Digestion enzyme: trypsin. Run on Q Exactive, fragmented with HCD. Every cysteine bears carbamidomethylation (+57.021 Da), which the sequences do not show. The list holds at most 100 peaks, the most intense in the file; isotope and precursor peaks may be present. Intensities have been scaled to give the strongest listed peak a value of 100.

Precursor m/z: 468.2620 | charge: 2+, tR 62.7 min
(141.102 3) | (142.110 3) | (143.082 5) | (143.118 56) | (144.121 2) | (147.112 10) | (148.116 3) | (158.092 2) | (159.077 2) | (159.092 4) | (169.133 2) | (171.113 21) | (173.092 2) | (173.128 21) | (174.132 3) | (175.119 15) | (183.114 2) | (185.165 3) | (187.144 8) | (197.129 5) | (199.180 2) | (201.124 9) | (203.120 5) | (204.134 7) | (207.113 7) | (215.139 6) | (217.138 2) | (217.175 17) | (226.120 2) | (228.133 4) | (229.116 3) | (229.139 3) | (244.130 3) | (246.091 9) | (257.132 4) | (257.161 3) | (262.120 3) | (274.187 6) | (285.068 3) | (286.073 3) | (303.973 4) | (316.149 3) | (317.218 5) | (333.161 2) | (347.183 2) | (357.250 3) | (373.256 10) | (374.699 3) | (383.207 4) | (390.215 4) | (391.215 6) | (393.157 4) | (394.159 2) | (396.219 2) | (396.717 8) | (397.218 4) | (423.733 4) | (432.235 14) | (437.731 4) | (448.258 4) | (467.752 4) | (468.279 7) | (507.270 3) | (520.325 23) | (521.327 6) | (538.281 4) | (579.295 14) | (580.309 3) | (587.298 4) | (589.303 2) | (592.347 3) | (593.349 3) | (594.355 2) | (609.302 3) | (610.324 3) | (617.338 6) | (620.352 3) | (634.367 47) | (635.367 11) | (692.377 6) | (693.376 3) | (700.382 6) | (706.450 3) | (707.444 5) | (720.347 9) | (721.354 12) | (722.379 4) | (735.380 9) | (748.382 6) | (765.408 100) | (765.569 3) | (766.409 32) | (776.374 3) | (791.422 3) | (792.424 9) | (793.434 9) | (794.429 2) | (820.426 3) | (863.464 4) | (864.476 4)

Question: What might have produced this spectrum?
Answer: AVMNFVVR (very strong, 99%)

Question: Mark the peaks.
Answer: 143.118 is a2+, 144.121 is a2+ 13C, 158.092 is y1-NH3+, 171.113 is b2+, 175.119 is y1+, 246.091 is int. MN, 257.161 is y2-NH3+, 262.120 is int. NF, 274.187 is y2+, 373.256 is y3+, 374.699 is y6-NH3++, 383.207 is y6++, 393.157 is int. MNF, 394.159 is int. MNF 13C, 520.325 is y4+, 521.327 is y4+ 13C, 617.338 is y5-NH3+, 634.367 is y5+, 635.367 is y5+ 13C, 748.382 is y6-NH3+, 765.408 is y6+, 766.409 is y6+ 13C, 864.476 is y7+

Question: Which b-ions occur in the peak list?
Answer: b2.

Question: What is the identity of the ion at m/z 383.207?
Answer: The peak at m/z 383.207 belongs to y6++, i.e. the last 6 residues (MNFVVR), charge 2+.